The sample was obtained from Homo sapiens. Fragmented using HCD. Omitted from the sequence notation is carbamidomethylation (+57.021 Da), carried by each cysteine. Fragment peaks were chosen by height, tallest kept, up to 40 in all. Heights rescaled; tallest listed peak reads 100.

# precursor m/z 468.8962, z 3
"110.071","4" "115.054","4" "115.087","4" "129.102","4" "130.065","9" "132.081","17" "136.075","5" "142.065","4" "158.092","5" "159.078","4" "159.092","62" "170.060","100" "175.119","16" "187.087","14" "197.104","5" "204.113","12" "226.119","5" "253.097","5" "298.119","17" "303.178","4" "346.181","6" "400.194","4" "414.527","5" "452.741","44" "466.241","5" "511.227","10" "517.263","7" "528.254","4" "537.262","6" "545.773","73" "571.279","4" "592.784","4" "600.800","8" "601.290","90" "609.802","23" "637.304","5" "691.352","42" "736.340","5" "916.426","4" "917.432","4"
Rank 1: WQGEGRPQYQR
Estimated probability: 0.99
Other contenders: n/a
Molecular formula: C61H89N21O18
Theoretical neutral mass: 1403.6694 Da
Precursor mass error: -1.9 ppm
Bond coverage: 8 of 10
Taxon: Homo sapiens
Observed mass: 1403.667 Da
Identified fragments:
"110.071","4"[none] "115.054","4"[none] "115.087","4"[none] "129.102","4"[none] "130.065","9"[none] "132.081","17"[none] "136.075","5"[Imm-Y] "142.065","4"[none] "158.092","5"[y1-NH3] "159.078","4"[none] "159.092","62"[Imm-W] "170.060","100"[none] "175.119","16"[y1] "187.087","14"[none] "197.104","5"[none] "204.113","12"[none] "226.119","5"[int(PQ)] "253.097","5"[none] "298.119","17"[b2-NH3] "303.178","4"[y2] "346.181","6"[y5(2+)] "400.194","4"[int(GEGR)] "414.527","5"[none] "452.741","44"[y7(2+)] "466.241","5"[y3] "511.227","10"[none] "517.263","7"[y8(2+)] "528.254","4"[none] "537.262","6"[y9-NH3(2+)] "545.773","73"[y9(2+)] "571.279","4"[none] "592.784","4"[none] "600.800","8"[y10-H2O(2+)] "601.290","90"[y10-NH3(2+)] "609.802","23"[y10(2+)] "637.304","5"[none] "691.352","42"[y5] "736.340","5"[none] "916.426","4"[none] "917.432","4"[none]